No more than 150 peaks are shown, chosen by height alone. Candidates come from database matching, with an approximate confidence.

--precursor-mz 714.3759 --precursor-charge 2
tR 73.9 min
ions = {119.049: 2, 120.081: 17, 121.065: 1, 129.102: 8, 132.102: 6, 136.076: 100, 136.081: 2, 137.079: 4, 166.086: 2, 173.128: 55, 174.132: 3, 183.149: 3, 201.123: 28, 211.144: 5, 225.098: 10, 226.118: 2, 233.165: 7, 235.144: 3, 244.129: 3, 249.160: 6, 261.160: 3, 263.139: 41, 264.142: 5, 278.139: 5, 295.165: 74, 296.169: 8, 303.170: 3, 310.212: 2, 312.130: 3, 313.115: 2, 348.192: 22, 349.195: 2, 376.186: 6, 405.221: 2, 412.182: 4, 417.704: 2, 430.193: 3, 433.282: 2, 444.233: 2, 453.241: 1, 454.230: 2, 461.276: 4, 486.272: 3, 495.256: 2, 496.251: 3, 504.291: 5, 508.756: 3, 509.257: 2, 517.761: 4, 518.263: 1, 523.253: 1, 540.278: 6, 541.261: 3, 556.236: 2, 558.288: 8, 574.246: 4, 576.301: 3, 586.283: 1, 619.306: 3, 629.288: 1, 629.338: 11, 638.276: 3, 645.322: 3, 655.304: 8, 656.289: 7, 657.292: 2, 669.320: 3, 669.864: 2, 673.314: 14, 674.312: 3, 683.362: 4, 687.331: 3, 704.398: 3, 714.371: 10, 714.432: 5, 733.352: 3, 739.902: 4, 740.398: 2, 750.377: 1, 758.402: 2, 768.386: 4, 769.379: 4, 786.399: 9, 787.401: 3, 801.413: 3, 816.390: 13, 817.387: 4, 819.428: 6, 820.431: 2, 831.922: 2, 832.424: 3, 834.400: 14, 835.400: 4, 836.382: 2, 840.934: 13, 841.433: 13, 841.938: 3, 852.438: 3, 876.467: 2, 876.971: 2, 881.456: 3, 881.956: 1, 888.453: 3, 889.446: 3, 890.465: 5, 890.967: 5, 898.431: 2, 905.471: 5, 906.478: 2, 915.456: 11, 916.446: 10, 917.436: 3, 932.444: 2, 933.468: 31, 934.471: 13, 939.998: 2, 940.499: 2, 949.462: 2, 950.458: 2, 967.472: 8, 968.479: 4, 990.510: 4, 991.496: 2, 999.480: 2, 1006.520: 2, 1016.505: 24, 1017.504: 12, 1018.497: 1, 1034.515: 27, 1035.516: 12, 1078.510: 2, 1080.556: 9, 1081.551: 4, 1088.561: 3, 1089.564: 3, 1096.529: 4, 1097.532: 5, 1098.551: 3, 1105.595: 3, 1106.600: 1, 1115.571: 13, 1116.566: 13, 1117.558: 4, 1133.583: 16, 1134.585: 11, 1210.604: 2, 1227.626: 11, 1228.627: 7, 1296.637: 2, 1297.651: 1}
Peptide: SIFIDKDNTVYL 0.99
Formula: C66H102N14O21
Error: +2.0 ppm
Bond coverage: 10 of 11
From protein: Serum paraoxonase/lactonase 3 (PON3, Q15166)
Residues: 117-128
Species: Homo sapiens
Neutral mass: 1426.737 Da
Stretches of unproven order: S1-I2
Ion assignments:
136.076,imm(Y)
295.165,y2
173.128,a2
263.139,VY internal
933.468,b8
201.123,b2
1034.515,b9
1016.505,b9-18
348.192,b3
120.081,imm(F)
1133.583,b10
1116.566,b10-17
1115.571,b10-18
934.471,b8 iso1
1035.516,b9 iso1
1017.504,b9-18 iso1
915.456,b8-18
1134.585,b10 iso1
1227.626,y10
714.371,precursor^2+
916.446,b8-17
1080.556,y9
296.169,y2 iso1
967.472,y8
558.288,b5-18
233.165,IF-28 internal
1228.627,y10 iso1
819.428,b7
376.186,FID internal
132.102,y1
264.142,VY internal iso1
905.471,a8
968.479,y8 iso1
517.761,b9^2+
461.276,b4
137.079,imm(Y) iso1
1081.551,y9 iso1
261.160,IF internal
1105.595,a10
235.144,VY-28 internal
704.398,b6
244.129,DK internal
576.301,b5
801.413,b7-18
508.756,b9-18^2+
430.193,DNTV internal
174.132,a2 iso1
949.462,y8-18
433.282,a4
349.195,b3 iso1
820.431,b7 iso1
906.478,a8 iso1
509.257,b9-18^2+ iso1
950.458,y8-18 iso1
1006.520,a9
1210.604,y10-17
1296.637,b11
1297.651,b11 iso1
518.263,b9^2+ iso1
1106.600,a10 iso1

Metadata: The origin of the sample is Homo sapiens. Experimental condition: extract: HLA-I bound peptides (immunoprecipitation). The spectra come from peptides that were not subjected to protease digestion. MS instrument: Orbitrap Fusion Lumos | fragmentation: HCD.